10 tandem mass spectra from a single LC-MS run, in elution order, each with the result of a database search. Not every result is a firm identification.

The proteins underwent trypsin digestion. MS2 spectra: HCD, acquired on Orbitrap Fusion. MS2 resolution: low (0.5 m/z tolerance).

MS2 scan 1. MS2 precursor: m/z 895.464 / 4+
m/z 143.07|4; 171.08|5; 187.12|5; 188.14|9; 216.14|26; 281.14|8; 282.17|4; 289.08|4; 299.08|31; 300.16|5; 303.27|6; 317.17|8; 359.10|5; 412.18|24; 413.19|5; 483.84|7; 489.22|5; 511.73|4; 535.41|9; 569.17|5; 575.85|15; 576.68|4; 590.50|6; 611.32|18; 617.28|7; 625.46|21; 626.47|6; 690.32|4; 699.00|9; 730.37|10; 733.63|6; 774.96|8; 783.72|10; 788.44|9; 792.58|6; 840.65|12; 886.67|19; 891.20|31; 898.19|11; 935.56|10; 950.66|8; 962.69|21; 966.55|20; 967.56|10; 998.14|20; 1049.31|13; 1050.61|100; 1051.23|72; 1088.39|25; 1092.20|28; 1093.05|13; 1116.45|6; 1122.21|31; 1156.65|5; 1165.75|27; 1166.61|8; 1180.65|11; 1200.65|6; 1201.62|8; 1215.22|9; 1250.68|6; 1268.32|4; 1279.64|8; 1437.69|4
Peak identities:
ion	m/z
a2	188.14
b2	216.14
a3	289.08
b3-18	299.08
y2	303.27
b3	317.17
b4-18	412.18
y8(2+)	483.84
y4	489.22
b9(2+)	511.73
b10(2+)	575.85
b6-17	611.32
y5	617.28
b11(2+)	625.46
b12(2+)	699.00
y6	730.37
y14(2+)	783.72
y15(2+)	840.65
precursor-18(4+)	891.20
y16(2+)	898.19
b8	935.56
y17(2+)	962.69
y8	966.55
y8 M+1	967.56
y18(2+)	998.14
y28(3+)	1050.61
y29(3+)	1088.39
y20(2+)	1092.20
y30(3+)	1122.21
y21-18(2+)	1156.65
y21(2+)	1165.75
y10	1180.65
y22(2+)	1215.22
b23(2+)	1250.68
y13	1437.69
Putative IDs:
* NTTIPTK(ac)HSQVFSTAEDNQSAVTIHVLQGERK - 0.70

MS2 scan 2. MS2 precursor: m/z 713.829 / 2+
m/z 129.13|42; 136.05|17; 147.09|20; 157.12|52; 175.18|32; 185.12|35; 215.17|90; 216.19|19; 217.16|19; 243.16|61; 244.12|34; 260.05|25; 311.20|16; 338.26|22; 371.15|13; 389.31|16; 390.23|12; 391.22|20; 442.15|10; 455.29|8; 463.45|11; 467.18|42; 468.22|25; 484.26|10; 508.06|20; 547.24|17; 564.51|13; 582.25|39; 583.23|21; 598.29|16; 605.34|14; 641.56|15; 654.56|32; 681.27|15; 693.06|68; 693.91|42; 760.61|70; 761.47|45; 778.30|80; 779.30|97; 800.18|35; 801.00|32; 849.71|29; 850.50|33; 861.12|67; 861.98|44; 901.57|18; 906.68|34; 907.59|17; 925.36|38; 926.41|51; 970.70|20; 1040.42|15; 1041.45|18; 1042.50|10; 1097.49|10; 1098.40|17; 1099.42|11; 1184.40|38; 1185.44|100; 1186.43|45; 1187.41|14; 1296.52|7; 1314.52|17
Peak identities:
ion	m/z
immonium Y	136.05
y1-18	157.12
y1	175.18
a2	215.17
b2	243.16
y2	338.26
y7(2+)	463.45
y3	467.18
b5-18	484.26
y4	582.25
y5	681.27
y6	778.30
y7	925.36
y8	1040.42
y9	1097.49
y10	1184.40
y11-17	1296.52
Putative IDs:
* IESGDFPVN(deam)EYR - 0.98
Order not shown by the fragments: I1-E2

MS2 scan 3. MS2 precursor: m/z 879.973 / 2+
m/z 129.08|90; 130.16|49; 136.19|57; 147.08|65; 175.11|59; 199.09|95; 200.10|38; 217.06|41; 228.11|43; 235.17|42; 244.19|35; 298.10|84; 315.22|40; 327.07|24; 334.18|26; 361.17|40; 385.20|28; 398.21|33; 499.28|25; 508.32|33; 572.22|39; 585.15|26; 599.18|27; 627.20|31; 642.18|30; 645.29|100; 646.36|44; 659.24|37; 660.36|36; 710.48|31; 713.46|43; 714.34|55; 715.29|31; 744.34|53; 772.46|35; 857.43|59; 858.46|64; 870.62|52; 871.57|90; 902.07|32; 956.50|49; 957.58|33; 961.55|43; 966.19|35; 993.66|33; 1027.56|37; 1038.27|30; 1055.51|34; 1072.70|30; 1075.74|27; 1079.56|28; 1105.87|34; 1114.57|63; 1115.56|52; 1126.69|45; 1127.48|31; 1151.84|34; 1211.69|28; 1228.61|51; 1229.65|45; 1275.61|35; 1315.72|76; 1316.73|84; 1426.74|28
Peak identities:
ion	m/z
y1	147.08
b2	217.06
b3-18	298.10
y3	361.17
y4	508.32
b6-18	627.20
y5	645.29
y5 M+1	646.36
y6	744.34
y7	857.43
precursor-18(2+)	870.62
y8	956.50
y8 M+1	957.58
y9	1027.56
y10	1114.57
y10 M+1	1115.56
y11-17	1211.69
y11	1228.61
y11 M+1	1229.65
y12	1315.72
y13-17	1426.74
Putative IDs:
* ESVQSNSAVLVHFTLK - 0.99
Order not shown by the fragments: E1-S2, V3-Q4, T14-L15

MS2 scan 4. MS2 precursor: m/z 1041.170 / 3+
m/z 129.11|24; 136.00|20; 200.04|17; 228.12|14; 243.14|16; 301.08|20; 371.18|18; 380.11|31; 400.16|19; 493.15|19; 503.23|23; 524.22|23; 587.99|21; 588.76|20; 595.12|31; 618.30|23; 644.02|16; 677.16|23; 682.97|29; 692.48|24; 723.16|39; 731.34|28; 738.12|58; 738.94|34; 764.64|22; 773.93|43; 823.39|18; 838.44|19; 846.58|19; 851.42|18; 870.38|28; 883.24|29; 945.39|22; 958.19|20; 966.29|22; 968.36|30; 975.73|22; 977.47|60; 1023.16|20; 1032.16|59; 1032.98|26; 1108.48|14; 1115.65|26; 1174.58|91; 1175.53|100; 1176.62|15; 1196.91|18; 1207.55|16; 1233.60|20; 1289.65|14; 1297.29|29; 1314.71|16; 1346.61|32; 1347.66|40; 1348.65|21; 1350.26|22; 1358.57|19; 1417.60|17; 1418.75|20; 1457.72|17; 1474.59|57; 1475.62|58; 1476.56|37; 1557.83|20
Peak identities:
ion	m/z
immonium Y	136.00
b3	380.11
b4	493.15
y5-18	503.23
y11(2+)	587.99
y6	677.16
y15(2+)	738.12
b14(2+)	773.93
b15(2+) or y17(2+)	823.39
y22(2+)	1108.48
y11	1174.58
b11	1233.60
y12	1289.65
y13	1346.61
b12	1347.66
b12 M+1	1348.65
y14	1417.60
y15	1474.59
b13	1475.62
b13 M+1	1476.56
Putative IDs:
* YTDLPRGTISENQAVGAGDPASELRDQAST selected as M+2 - 0.80
* YTDLPRGTISEN(deam)QAVGAGDPASELRDQAST selected as M+1 - 0.10

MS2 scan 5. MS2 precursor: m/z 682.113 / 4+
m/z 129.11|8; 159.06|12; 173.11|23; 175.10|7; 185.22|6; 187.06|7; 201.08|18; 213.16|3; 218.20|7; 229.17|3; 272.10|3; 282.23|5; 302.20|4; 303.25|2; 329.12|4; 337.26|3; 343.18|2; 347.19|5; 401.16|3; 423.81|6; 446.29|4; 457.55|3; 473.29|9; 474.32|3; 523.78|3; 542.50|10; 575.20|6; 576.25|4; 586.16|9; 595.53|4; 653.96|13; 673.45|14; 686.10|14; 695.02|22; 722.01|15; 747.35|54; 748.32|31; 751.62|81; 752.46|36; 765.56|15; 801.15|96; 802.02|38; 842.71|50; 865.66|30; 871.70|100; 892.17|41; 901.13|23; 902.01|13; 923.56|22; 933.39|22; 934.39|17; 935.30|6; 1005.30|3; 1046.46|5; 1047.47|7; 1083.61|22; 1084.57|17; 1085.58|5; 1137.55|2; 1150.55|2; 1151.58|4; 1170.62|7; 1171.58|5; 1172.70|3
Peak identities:
ion	m/z
a2	173.11
y1	175.10
b2	201.08
y6(2+)	337.26
y4	473.29
y4 M+1	474.32
y10(2+) or b15-18(3+)	542.50
y6	673.45
y15(2+) or y23(3+)	842.71
y24(3+)	871.70
y16(2+)	892.17
y10	1083.61
y10 M+1	1084.57
y11	1170.62
Putative IDs:
* ISN(deam)GEGVERVFQTHSPVVDSIAVKR - 0.50
* ISNGEGVER(cit)VFQTHSPVVDSIAVKR - 0.30

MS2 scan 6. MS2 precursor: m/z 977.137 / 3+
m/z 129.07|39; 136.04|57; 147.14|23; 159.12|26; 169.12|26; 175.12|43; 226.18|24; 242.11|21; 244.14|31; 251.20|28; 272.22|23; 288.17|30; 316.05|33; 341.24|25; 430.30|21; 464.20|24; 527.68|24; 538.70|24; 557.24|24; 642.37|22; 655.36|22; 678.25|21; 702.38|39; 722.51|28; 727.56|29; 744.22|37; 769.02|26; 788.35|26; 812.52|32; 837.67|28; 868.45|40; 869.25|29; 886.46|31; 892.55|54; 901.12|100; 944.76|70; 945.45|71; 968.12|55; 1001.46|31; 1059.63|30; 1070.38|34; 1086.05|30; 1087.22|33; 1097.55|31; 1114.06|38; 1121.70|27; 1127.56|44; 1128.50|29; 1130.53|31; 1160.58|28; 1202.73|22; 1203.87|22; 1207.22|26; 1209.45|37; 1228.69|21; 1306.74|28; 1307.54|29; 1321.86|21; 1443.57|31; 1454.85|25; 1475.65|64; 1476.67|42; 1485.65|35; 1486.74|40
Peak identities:
ion	m/z
immonium Y	136.04
y1	175.12
b2	288.17
b8(2+)	538.70
y6	702.38
b11(2+)	722.51
b14(2+)	892.55
b18(2+)	1114.06
b10	1306.74
b11	1443.57
y13	1485.65
y13 M+1	1486.74
Putative IDs:
* MRHYEIVFMVHPDQSEQVPGMIER selected as M+1 - 0.50

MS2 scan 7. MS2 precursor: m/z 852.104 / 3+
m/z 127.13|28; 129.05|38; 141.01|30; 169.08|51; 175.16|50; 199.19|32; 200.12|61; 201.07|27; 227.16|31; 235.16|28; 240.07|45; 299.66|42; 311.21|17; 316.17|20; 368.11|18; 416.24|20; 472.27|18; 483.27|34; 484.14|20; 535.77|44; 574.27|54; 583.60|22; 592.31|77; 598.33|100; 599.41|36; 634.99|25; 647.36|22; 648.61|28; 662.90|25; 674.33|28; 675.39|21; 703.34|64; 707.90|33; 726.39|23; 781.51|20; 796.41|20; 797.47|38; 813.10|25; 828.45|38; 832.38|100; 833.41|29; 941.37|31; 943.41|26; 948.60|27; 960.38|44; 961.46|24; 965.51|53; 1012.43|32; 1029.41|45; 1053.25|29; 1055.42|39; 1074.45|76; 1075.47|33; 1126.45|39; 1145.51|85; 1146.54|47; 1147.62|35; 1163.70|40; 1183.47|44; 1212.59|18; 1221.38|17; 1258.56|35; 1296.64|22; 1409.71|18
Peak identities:
ion	m/z
y1	175.16
b3	316.17
y3	416.24
y5	574.27
b11(2+)	592.31
b12(2+)	648.61
y6	703.34
y7	832.38
y7 M+1	833.41
b9	941.37
y8-17	943.41
y8	960.38
y8 M+1	961.46
b10	1012.43
y9	1074.45
y9 M+1	1075.47
y10	1145.51
y10 M+1	1146.54
b11	1183.47
y22-17(2+) or y22-18(2+)	1212.59
y22(2+)	1221.38
y11	1258.56
b12	1296.64
b13	1409.71
Putative IDs:
* ISDAAQAHFAK(carb)LLANQEEGTQIR - 0.90
Order not shown by the fragments: S2-D3, A4-F9, G19-T20, Q21-I22

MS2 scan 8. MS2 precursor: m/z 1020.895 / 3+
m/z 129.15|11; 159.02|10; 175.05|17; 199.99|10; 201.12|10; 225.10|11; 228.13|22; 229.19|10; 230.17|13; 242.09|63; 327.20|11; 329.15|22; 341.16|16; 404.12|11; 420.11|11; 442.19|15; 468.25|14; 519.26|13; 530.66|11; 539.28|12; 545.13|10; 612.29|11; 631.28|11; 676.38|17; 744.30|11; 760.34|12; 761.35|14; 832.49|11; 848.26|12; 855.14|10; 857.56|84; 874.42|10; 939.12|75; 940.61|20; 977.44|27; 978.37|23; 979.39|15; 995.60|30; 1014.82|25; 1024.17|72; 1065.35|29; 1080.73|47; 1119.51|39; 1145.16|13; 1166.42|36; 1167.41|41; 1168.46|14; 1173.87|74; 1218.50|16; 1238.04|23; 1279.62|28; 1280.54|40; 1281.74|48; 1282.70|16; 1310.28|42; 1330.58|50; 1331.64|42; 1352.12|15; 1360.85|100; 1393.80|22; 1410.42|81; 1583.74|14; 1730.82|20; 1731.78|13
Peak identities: no assignments
Putative IDs: no peptide assigned

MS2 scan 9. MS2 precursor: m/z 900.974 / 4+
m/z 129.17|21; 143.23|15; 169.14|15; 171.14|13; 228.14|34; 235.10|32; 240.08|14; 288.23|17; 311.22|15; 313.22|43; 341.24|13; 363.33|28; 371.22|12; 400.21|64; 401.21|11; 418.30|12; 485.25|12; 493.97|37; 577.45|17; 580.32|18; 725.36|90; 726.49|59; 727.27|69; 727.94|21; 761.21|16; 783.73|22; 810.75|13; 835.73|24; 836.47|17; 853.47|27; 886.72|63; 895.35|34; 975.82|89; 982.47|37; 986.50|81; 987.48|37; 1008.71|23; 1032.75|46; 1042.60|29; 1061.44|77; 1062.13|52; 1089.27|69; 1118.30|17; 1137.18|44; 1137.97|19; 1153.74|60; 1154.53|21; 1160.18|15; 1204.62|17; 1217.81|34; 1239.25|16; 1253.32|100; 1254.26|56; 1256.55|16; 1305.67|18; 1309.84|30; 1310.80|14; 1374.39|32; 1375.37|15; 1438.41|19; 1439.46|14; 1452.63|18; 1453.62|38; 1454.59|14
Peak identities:
ion	m/z
b2	143.23
a3	228.14
y6(2+)	363.33
b4	371.22
y3	400.21
y3 M+1	401.21
b11(2+)	577.45
y6	725.36
y20(3+)	783.73
y22(3+) or b23(3+)	835.73
y7-17	836.47
y7	853.47
b18(2+)	975.82
y8	982.47
b19(2+)	1032.75
b20(2+)	1089.27
b21(2+) or b11	1153.74
b22(2+)	1217.81
b23(2+)	1253.32
b24(2+)	1309.84
b25(2+)	1374.39
b26(2+)	1438.41
Putative IDs:
* AAIDQQLREAGVEEQGRVLIEQAIEQPLDPQR selected as M+1 - 0.90
Order not shown by the fragments: I3-D4, Q5-G11, E13-V18, E21-Q22, P27-D29, P30-R32

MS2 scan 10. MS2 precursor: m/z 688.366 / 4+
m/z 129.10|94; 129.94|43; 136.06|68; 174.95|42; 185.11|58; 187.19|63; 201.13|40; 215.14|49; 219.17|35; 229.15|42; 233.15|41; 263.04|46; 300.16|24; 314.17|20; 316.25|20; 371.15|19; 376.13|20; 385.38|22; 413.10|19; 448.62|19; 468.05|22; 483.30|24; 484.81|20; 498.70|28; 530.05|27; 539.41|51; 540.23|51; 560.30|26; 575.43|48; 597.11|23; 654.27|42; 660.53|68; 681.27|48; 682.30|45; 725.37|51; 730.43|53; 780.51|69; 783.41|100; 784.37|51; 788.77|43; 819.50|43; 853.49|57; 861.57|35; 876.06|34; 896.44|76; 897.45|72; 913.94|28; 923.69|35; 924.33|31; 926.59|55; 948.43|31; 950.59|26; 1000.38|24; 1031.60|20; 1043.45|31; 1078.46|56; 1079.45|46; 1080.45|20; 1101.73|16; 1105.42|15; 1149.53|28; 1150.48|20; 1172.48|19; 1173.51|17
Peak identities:
ion	m/z
y1-18	129.10
immonium Y	136.06
a2	215.14
a3	371.15
b8(2+)	448.62
y9(2+)	575.43
b6	654.27
y11(2+)	660.53
y12(2+)	725.37
b7	783.41
b7 M+1	784.37
y13(2+)	788.77
y14(2+)	853.49
b8	896.44
b9	1043.45
y8	1078.46
y8 M+1	1079.45
y9	1149.53
y9 M+1	1150.48
b10	1172.48
b10 M+1	1173.51
Putative IDs:
* ELRAALELFEQEGLAPYLSRWEK selected as M+2 - 0.90
Order not shown by the fragments: E1-L6, G13-L14, P16-K23